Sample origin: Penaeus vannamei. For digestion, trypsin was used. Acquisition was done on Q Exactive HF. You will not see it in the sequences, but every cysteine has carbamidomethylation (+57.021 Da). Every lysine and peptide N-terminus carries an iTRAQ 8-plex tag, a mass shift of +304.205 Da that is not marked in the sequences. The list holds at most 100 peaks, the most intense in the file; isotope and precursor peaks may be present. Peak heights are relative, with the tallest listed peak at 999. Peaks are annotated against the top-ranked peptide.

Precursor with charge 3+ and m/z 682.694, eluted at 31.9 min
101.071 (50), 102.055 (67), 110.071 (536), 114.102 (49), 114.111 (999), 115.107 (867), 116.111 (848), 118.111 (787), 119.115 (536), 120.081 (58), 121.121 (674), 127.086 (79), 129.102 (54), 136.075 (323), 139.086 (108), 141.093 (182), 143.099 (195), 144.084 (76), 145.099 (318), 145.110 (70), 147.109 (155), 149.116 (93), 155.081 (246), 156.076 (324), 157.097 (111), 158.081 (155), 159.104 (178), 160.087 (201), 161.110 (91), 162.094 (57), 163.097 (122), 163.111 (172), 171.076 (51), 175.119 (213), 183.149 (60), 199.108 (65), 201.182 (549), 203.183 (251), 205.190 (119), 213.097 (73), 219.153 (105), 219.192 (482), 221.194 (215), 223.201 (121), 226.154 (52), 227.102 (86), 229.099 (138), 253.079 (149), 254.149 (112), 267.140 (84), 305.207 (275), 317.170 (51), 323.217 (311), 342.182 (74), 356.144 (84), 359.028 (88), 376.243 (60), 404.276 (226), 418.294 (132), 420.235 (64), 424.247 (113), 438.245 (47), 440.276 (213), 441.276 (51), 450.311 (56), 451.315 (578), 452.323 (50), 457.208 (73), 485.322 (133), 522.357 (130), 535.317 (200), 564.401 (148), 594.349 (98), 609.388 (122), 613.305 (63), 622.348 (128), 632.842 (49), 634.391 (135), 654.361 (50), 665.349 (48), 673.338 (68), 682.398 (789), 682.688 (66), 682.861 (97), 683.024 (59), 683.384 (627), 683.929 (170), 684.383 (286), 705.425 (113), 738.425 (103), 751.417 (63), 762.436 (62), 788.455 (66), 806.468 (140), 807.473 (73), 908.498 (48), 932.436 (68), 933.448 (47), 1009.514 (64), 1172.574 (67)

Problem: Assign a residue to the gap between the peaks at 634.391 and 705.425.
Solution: The separation is 71.034, consistent with alanine (A) at residue mass 71.037.

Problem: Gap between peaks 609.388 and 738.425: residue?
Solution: The spacing comes out at 129.037. That corresponds to glutamate (E), residue mass 129.043.

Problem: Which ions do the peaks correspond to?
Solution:
y1	451.315
y2	522.357
y3	609.388
y4	738.425
b1	404.276
b2	535.317
b3	634.391
b4	705.425
b5	806.468
b5-18	788.455
parent^3	682.688
imm(E)	102.055
reporter ion	114.102
reporter ion	114.111
reporter ion	115.107
reporter ion	116.111
reporter ion	118.111
reporter ion	119.115
reporter ion	121.121
y1 M+1	452.323
parent^3 M+1	683.024
b5 M+1	807.473

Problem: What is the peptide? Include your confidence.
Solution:
- VMVATPEEM[Oxidation]ESAK, 99%